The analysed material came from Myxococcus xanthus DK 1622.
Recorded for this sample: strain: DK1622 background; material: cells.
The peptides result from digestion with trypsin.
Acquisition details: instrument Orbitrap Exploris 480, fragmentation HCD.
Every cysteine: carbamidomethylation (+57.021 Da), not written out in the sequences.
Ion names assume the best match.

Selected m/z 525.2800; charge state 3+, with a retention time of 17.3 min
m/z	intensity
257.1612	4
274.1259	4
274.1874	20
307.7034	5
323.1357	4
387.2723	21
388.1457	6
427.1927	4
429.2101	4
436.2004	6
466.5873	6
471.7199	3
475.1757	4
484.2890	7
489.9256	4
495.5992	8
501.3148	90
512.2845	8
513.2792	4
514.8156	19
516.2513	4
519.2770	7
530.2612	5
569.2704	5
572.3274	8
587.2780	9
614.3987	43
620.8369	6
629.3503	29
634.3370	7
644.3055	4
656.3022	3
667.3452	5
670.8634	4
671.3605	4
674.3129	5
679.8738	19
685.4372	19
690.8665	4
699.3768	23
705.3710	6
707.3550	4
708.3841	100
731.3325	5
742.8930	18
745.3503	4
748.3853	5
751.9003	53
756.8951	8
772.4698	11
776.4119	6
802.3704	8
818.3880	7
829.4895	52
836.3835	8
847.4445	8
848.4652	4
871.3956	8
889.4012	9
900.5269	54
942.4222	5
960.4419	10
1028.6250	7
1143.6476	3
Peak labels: [(274.1874, "y2"), (387.2723, "y3"), (501.3148, "y4"), (614.3987, "y5"), (307.7034, "y5++"), (685.4372, "y6"), (772.4698, "y7"), (829.4895, "y8"), (900.5269, "y9"), (1028.6250, "y10"), (514.8156, "y10++"), (1143.6476, "y11"), (572.3274, "y11++"), (629.3503, "y12++"), (679.8738, "y13++"), (708.3841, "y14++"), (751.9003, "y15++"), (674.3129, "b7"), (745.3503, "b8"), (802.3704, "b9"), (889.4012, "b10"), (960.4419, "b11"), (257.1612, "y2-NH3"), (484.2890, "y4-NH3"), (620.8369, "y12-NH3++"), (670.8634, "y13-H2O++"), (671.3605, "y13-NH3++"), (699.3768, "y14-H2O++"), (742.8930, "y15-H2O++"), (656.3022, "b7-H2O"), (871.3956, "b10-H2O"), (436.2004, "b10-H2O++"), (942.4222, "b11-H2O"), (471.7199, "b11-H2O++"), (519.2770, "precursor-H2O+++"), (388.1457, "int(GTND)"), (429.2101, "int(NDKA)")]
Peptide call: ASGTNDKAGSALNLVR
Confidence: 99%
Mods: none
Elemental formula: C64H112N22O24
Intensity explained: 82%
Bonds covered: 14 of 15
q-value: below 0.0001
Source protein: L-glutamate gamma-semialdehyde dehydrogenase (pruA, Q1CZZ5)
Location: 505-520
Order not shown by the fragments: V15-R16